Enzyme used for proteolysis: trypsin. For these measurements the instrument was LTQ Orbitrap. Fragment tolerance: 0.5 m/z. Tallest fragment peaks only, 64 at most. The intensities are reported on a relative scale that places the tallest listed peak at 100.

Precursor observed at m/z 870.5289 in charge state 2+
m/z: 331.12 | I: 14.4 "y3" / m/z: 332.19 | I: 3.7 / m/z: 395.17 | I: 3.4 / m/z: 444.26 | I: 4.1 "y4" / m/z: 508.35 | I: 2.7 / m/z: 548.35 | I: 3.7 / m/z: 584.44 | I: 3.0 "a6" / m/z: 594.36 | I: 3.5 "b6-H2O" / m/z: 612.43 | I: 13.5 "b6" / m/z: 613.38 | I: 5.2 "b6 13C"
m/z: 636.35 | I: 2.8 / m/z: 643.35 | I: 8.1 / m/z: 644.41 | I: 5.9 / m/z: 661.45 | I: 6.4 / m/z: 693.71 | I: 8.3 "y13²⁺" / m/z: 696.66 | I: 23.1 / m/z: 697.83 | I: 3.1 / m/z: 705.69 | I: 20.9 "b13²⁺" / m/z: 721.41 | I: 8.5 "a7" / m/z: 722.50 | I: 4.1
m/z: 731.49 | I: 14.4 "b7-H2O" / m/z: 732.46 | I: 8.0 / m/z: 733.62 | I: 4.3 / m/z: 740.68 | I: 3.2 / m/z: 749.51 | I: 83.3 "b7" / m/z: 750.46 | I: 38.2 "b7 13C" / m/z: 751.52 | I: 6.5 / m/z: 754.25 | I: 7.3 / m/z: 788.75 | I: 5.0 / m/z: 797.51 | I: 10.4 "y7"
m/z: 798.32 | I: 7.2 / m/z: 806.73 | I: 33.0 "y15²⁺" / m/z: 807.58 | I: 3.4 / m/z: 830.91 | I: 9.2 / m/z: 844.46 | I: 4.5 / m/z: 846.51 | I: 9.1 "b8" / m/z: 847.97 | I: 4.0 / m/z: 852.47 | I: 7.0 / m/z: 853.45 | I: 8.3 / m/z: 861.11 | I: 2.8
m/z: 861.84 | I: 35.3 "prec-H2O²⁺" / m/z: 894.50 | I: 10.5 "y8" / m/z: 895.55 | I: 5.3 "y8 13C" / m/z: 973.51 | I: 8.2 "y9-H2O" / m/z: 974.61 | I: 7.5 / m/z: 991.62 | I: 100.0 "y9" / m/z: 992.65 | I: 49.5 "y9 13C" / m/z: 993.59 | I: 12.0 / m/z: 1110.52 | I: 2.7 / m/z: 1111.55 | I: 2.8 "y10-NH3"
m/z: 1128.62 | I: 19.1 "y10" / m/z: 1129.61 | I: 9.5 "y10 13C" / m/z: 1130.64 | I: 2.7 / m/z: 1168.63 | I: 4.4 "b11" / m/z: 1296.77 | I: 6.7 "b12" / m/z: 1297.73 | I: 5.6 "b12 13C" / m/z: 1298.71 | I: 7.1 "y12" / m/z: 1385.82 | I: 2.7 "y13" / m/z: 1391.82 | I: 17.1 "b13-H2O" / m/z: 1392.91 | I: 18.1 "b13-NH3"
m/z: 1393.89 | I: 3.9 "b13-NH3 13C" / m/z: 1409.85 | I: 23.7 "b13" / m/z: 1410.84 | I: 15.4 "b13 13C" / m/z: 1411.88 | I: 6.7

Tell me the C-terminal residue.
K, that is, lysine.

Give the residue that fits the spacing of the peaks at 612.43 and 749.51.
They sit 137.08 apart, and that matches histidine (H) (residue mass 137.06).

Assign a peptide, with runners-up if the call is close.
KLISGIHPPPQKLPSK
Probability: 99%

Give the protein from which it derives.
PDZ domain-containing protein 8 (Pdzd8, B9EJ80), residues 538 to 553.

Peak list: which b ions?
b6, b7, b8, b11, b12 and b13.

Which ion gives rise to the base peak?
m/z 991.62 is assigned as y9, that is, the last 9 residues (PPPQKLPSK), charge 1+.

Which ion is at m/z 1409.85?
The ion observed at m/z 1409.85 is b13. It represents the first 13 residues (KLISGIHPPPQKL), charge 1+.